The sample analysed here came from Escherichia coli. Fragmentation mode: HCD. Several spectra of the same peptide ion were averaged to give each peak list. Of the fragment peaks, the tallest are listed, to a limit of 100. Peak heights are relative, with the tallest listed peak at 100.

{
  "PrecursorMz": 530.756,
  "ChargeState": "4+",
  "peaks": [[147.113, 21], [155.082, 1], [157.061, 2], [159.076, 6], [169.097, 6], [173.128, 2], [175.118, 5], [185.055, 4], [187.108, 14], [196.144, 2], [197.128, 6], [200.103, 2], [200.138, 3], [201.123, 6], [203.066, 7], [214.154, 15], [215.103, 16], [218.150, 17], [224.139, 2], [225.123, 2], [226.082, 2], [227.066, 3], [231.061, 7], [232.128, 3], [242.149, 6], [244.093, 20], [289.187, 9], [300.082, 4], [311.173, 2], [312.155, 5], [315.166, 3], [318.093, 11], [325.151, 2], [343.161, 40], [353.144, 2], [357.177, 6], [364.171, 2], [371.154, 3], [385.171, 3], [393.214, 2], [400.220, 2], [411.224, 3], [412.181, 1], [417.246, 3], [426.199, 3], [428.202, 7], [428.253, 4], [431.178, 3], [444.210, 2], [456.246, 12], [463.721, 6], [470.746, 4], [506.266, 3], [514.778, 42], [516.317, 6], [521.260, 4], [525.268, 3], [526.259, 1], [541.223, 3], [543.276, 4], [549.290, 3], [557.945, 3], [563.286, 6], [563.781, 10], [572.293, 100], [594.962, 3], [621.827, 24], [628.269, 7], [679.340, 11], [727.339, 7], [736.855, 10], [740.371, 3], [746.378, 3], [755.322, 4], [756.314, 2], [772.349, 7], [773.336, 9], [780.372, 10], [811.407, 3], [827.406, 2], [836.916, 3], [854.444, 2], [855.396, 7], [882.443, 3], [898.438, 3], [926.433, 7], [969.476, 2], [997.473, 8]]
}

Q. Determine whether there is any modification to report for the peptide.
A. Modified: yes (oxidation on M11 and carbamylation on S13).

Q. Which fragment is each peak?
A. 147.113 (y(1)+), 187.108 (a(2)+), 200.138 (y(2)-H2O+), 201.123 (y(2)-NH3+), 215.103 (b(2)+), 218.150 (y(2)+), 289.187 (y(3)+), 315.166 (a(3)+), 325.151 (b(3)-H2O+), 343.161 (b(3)+), 357.177 (internal DQL), 400.220 (y(4)-NH3+), 417.246 (y(4)+), 428.253 (a(4)+), 444.210 (internal DQLS), 456.246 (b(4)+), 516.317 (y(5)+), 525.268 (b(5)-H2O+), 526.259 (precursor-H2O++++), 543.276 (b(5)+), 755.322 (b(7)-NH3+), 756.314 (b(7)-NH3+ isotope), 772.349 (b(7)+), 780.372 (y(14)-H2O++)

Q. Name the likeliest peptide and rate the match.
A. VDQLSNDVNAM[Oxidation]RS[Carbamyl]DVQAAK
Confidence: 99%

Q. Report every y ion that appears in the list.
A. y1, y2, y3, y4 and y5.